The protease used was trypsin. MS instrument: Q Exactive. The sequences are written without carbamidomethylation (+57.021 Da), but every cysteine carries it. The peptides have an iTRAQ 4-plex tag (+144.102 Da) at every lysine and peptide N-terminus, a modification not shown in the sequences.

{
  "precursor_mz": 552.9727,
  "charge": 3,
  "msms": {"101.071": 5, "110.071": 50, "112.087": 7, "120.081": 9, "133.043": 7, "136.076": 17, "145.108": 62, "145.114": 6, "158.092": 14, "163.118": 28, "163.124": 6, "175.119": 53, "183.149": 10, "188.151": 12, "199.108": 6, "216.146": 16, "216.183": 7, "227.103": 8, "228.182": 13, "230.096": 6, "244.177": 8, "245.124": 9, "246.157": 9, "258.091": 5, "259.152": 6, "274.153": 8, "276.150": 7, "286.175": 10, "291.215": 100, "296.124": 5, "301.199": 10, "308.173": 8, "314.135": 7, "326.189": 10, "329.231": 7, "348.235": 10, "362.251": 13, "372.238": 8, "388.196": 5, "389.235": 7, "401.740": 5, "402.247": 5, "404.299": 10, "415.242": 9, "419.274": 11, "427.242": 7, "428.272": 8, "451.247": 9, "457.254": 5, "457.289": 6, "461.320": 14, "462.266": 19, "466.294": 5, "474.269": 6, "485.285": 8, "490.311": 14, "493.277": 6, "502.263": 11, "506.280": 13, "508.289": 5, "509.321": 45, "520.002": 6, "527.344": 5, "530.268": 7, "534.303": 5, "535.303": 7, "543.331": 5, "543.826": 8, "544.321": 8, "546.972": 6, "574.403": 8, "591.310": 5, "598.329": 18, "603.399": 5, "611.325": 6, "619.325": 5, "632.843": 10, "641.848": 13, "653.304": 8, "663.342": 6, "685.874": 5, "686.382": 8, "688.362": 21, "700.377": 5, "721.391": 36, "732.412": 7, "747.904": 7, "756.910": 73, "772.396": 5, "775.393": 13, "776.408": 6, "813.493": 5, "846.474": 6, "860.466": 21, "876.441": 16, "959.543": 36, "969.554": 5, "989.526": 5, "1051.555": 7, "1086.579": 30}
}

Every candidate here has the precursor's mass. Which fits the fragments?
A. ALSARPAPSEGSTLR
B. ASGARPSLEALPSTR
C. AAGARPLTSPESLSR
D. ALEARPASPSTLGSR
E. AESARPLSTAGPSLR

AAGARPLTSPESLSR, labeled C.

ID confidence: high
Ions assigned: 112.087 [Imm-R-NH3], 145.108 [tag ion], 158.092 [y1-NH3], 175.119 [y1], 188.151 [a1], 216.146 [b1], 245.124 [y2-NH3], 286.175 [b5^2], 296.124 [int. SPE-H2O], 314.135 [int. SPE], 388.196 [y7^2], 415.242 [b4], 462.266 [y4], 485.285 [b9^2], 546.972 [prec-H2O^3], 591.310 [y5], 598.329 [b11^2], 632.843 [b12-H2O^2], 641.848 [b12^2], 685.874 [y13^2], 686.382 [y13^2 isotope], 688.362 [y6], 721.391 [y14^2], 775.393 [y7], 876.441 [y8], 969.554 [b9], 989.526 [y9], 1086.579 [y10]